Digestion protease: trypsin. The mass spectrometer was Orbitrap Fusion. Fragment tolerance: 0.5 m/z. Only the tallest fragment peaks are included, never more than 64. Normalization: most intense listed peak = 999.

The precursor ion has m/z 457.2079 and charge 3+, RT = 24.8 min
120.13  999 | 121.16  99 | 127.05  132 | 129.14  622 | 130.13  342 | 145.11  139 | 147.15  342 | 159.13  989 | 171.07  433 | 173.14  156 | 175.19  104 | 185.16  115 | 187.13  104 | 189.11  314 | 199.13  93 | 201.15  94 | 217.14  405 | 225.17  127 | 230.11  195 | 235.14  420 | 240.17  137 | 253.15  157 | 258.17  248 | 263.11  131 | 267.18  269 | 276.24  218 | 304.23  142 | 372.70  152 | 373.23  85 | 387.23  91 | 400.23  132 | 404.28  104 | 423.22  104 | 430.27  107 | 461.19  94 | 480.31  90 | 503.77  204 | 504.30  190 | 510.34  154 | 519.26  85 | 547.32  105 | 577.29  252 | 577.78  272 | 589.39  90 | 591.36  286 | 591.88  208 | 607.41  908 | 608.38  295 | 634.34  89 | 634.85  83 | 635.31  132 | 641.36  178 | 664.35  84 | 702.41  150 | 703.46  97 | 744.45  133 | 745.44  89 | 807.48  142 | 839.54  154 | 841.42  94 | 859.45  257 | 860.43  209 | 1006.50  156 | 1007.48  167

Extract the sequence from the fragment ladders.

The neutral mass of the precursor (m/z 457.2079, 3+) is 1368.602 Da.

y ladder as read from the C-terminus, with water plus a proton (19.018) as the base:
y1 147.15: +128.13 = K/Q
y2 276.24: +129.09 = E
y3 423.22: +146.98 = F
y4 510.34: +87.12 = S
y5 607.41: +97.07 = P
y6 744.45: +137.04 = H
y7 859.45: +115.00 = D
y8 1006.50: +147.05 = F
Step from the final y ion to the whole peptide (MH+): 363.11 = a gap, not read here

Combined: [363.11 Da]FDHPSFE(K/Q). These steps give only the mass of each gap.

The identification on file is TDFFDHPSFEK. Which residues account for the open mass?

Gap 363.11 -> TDF (363.143)
The whole peptide comes to 1368.599 Da, against 1368.602 measured.

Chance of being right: 99%
Fragment annotation:
147.15  y1
276.24  y2
423.22  y3
510.34  y4
607.41  y5
304.23  y5^2
744.45  y6
372.70  y6^2
859.45  y7
430.27  y7^2
1006.50  y8
503.77  y8^2
577.29  y9^2
634.85  y10^2
217.14  b2
129.14  y1-H2O
258.17  y2-H2O
199.13  b2-H2O
189.11  a2
120.13  Imm-F
608.38  y5 13C